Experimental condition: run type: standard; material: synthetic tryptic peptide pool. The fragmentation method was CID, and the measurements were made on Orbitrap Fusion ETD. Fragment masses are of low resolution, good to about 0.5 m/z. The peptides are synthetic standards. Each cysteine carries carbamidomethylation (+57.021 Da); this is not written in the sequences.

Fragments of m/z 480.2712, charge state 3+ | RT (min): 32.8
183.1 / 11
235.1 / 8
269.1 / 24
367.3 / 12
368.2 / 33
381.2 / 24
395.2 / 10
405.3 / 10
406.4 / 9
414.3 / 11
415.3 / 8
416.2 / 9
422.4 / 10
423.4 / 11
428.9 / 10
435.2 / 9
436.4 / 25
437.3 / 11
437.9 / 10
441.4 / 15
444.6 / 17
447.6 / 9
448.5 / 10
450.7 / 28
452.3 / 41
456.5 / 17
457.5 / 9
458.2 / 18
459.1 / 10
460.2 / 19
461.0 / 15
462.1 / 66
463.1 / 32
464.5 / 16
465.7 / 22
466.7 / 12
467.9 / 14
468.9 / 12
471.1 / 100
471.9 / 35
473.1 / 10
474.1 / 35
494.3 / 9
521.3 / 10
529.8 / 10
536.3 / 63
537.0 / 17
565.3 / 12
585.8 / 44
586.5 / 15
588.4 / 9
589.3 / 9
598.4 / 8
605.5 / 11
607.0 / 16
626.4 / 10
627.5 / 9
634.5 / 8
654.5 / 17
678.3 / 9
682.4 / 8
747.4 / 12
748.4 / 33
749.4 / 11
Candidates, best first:
#1 MHVPAPKLALPGHA | 99%
Modifications: none
Elemental formula: C66H107N19O15S
Mass error: +0.2 ppm
Matched intensity: 27%
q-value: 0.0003
Measured neutral mass: 1437.792 Da
Termini: one end was not made by the enzyme
Residues whose order the peaks leave open: P4-A5, P6-K7, P11-G12, H13-A14
Explained peaks:
183.1 / 11 ?
235.1 / 8 ?
269.1 / 24 b2
367.3 / 12 ?
368.2 / 33 b3
381.2 / 24 y4
395.2 / 10 ?
405.3 / 10 ?
406.4 / 9 ?
414.3 / 11 ?
415.3 / 8 ?
416.2 / 9 ?
422.4 / 10 ?
423.4 / 11 ?
428.9 / 10 ?
435.2 / 9 ?
436.4 / 25 ?
437.3 / 11 ?
437.9 / 10 b8 2+
441.4 / 15 ?
444.6 / 17 ?
447.6 / 9 ?
448.5 / 10 ?
450.7 / 28 ?
452.3 / 41 y9 2+
456.5 / 17 ?
457.5 / 9 ?
458.2 / 18 ?
459.1 / 10 ?
460.2 / 19 ?
461.0 / 15 ?
462.1 / 66 ?
463.1 / 32 ?
464.5 / 16 ?
465.7 / 22 ?
466.7 / 12 ?
467.9 / 14 ?
468.9 / 12 ?
471.1 / 100 ?
471.9 / 35 ?
473.1 / 10 ?
474.1 / 35 ?
494.3 / 9 y5
521.3 / 10 ?
529.8 / 10 b10 2+
536.3 / 63 b5 or y11 2+
537.0 / 17 ?
565.3 / 12 y6
585.8 / 44 y12 2+
586.5 / 15 ?
588.4 / 9 ?
589.3 / 9 ?
598.4 / 8 ?
605.5 / 11 ?
607.0 / 16 b12 2+
626.4 / 10 ?
627.5 / 9 ?
634.5 / 8 ?
654.5 / 17 y13 2+
678.3 / 9 y7
682.4 / 8 ?
747.4 / 12 ?
748.4 / 33 ?
749.4 / 11 ?